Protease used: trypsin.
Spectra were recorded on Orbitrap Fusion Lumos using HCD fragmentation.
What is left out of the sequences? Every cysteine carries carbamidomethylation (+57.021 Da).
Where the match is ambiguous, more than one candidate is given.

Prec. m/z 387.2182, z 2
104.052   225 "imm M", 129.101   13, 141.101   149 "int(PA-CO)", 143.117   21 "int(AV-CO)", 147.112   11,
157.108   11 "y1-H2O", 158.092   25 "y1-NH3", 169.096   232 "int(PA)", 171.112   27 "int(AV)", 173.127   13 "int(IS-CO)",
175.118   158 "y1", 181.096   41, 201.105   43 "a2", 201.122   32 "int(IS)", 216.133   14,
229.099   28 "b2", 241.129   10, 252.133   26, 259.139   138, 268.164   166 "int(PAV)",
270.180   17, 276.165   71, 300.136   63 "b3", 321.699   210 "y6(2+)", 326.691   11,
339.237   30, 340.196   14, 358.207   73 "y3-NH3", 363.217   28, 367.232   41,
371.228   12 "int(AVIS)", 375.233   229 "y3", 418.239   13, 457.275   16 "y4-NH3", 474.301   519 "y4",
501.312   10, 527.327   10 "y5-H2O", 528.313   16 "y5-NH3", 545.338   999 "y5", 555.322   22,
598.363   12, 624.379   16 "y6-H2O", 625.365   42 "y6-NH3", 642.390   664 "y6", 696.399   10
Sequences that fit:
1. MPAVISR [0.99]
Formula: C33H60N10O9S
Precursor mass error: -6.1 ppm
Bonds covered: 5 of 6
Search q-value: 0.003
Neutral mass: 772.422 Da
Cleavage: one end was not made by the enzyme
Order not shown by the fragments: I5-S6